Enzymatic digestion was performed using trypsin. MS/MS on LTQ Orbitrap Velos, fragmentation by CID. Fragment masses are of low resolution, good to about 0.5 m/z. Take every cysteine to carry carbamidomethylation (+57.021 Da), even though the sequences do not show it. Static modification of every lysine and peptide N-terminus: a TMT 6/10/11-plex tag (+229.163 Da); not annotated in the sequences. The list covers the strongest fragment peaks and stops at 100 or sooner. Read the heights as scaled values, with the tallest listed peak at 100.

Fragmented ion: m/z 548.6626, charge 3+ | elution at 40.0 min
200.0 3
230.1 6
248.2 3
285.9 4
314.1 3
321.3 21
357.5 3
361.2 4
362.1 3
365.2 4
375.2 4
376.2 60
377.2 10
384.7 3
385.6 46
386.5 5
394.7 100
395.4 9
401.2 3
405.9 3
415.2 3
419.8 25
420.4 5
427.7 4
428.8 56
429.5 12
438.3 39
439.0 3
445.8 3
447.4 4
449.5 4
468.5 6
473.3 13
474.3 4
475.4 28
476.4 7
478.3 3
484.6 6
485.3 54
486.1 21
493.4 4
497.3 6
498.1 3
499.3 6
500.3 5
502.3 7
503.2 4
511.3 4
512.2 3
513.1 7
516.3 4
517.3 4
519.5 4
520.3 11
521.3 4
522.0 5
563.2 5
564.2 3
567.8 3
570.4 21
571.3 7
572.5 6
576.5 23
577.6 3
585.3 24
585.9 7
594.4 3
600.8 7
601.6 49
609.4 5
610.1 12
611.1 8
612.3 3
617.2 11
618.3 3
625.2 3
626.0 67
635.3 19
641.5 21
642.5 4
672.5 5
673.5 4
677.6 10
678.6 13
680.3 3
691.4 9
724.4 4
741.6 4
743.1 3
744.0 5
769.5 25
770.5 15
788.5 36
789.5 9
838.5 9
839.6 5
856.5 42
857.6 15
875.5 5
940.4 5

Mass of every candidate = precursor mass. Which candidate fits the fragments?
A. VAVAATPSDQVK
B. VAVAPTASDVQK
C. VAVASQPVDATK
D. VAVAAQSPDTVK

Which one? D, VAVAAQSPDTVK.

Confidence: firm
Peak labels: 321.3 is b5 2+, 376.2 is y1, 377.2 is y1 isotope, 385.6 is b6 2+, 394.7 is y5 2+, 419.8 is b7-H2O 2+, 428.8 is b7 2+, 438.3 is y6 2+, 475.4 is y2, 476.4 is y2 isotope, 499.3 is b3, 570.4 is b4, 571.3 is b4 isotope, 576.5 is y3, 577.6 is y3 isotope, 585.3 is b10 2+, 626.0 is b11-H2O 2+, 635.3 is b11 2+, 641.5 is b5, 642.5 is b5 isotope, 691.4 is y4, 769.5 is b6, 788.5 is y5, 789.5 is y5 isotope, 856.5 is b7, 857.6 is b7 isotope, 875.5 is y6